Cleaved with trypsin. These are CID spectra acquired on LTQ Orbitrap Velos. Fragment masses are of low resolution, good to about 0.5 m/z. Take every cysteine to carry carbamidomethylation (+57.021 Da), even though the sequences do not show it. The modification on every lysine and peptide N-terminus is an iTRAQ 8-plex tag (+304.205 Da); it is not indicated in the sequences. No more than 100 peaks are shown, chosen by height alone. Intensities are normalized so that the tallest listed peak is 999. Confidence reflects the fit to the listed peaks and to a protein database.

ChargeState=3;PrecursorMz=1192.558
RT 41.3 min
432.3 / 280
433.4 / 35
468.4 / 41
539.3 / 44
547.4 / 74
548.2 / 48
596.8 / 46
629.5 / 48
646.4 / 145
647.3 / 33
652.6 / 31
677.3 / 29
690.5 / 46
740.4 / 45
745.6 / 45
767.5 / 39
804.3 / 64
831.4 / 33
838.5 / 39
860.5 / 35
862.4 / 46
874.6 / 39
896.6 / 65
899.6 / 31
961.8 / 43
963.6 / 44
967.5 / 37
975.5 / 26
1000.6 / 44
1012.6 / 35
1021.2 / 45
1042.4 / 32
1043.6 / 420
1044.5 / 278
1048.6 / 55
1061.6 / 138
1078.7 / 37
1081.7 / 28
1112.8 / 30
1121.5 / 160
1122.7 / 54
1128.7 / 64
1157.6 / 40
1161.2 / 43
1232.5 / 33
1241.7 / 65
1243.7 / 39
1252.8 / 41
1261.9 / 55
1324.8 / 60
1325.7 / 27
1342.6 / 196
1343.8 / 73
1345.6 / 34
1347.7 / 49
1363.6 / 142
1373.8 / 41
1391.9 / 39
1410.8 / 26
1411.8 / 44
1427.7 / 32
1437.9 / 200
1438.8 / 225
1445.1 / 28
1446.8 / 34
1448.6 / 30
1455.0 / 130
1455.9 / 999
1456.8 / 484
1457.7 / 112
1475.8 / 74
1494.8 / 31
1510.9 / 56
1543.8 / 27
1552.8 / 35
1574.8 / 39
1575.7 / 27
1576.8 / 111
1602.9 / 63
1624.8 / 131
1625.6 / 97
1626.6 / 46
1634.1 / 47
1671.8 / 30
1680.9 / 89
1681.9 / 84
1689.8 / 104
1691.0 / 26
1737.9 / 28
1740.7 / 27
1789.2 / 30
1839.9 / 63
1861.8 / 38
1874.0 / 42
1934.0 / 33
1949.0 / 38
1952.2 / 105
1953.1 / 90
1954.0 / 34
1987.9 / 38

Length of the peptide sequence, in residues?
Number of residues: 29.

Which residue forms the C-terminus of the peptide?
Arginine, symbol R.

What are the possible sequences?
YALDEM[Oxidation]PTTLPQGTINM[Oxidation]NQCTDVVDGEAR
Estimated confidence: 99%
Lower-ranked matches: none

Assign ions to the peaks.
432.3: y4
547.4: y5 +D
646.4: y6 +V
745.6: y7 +V
860.5: y8 +D
1121.5: y10 +CT
1363.6: y12 +NQ
1624.8: y14 +NM[Oxidation]
1012.6: y18(2+)
468.4: b1 +Y
539.3: b2 +A
652.6: b3 +L
767.5: b4 +D
896.6: b5 +E
1043.6: b6 +M[Oxidation]
1241.7: b8 +PT
1342.6: b9 +T
1455.9: b10 +L
1552.8: b11 +P
1680.9: b12 +Q
1952.2: b15 +GTI
1345.6: y12-H2O
1324.8: b9-H2O
1437.9: b10-H2O
1438.8: b10-NH3
1934.0: b15-H2O
433.4: y4 iso1
647.3: y6 iso1
1044.5: b6 iso1
1325.7: b9-H2O iso1
1343.8: b9 iso1
1456.8: b10 iso1
1625.6: y14 iso1
1681.9: b12 iso1
1953.1: b15 iso1

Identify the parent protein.
Myosin phosphatase Rho-interacting protein (Mprip, Q9ERE6, Rattus norvegicus), residues 84 to 112.

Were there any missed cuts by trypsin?
No missed cleavages.

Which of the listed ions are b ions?
b1, b2, b3, b4, b5, b6, b8, b9, b10, b11, b12 and b15.